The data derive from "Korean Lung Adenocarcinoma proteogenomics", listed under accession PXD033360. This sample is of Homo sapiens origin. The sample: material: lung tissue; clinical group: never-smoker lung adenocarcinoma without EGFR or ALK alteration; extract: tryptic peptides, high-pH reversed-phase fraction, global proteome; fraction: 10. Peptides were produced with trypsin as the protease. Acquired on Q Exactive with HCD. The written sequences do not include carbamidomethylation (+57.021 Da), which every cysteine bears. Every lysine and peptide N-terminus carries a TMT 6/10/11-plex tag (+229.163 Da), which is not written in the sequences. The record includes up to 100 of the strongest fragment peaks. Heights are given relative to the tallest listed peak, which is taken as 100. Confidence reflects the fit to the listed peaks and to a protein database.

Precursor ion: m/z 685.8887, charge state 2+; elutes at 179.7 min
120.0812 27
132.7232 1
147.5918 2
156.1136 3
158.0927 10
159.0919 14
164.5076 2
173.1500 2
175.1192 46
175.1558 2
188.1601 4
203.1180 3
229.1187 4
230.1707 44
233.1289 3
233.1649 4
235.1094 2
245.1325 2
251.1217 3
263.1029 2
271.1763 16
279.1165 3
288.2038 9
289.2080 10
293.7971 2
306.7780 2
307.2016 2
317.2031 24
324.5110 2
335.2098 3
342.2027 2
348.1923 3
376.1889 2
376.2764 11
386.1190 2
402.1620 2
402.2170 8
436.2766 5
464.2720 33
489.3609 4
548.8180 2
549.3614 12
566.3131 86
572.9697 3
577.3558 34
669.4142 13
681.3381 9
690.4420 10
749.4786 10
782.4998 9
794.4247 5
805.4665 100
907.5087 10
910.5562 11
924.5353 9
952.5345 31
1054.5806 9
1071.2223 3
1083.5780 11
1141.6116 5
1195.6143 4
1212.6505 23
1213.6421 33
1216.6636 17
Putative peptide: SFILDFMLR (confidence 80%) or SFLLDFMLR (confidence 20%)
The I/L forms fit the peaks equally well.
Measured neutral mass: 1369.763 Da
Peak annotations, taking the likeliest candidate: 805.4665: b5 | 566.3131: y4 | 175.1192: y1 | 230.1707: intact tag | 577.3558: b3 | 464.2720: b2 | 952.5345: b6 | 120.0812: Imm-F | 317.2031: b1 | 271.1763: y2-NH3 | 549.3614: a3 | 1083.5780: b7 | 690.4420: b4 | 289.2080: a1 | 158.0927: y1-NH3 | 907.5087: y7 | 288.2038: y2 | 924.5353: a6 | 681.3381: y5 | 1054.5806: y8 | 402.2170: y3-NH3 | 794.4247: y6 | 436.2766: a2 | 229.1187: int(LD) | 279.1165: int(FM) | 251.1217: int(FM-CO) | 342.2027: int(ILD) | 376.1889: int(LDF) | 245.1325: int(ML) | 263.1029: int(DF) | 235.1094: int(DF-CO)
Probable second peptide in the scan: LTGPALQWVIPYIK [z=3] - 376.2764: y1 | 489.3609: y2 | 669.4142: b5 | 749.4786: y4 | 782.4998: b6 | 910.5562: b7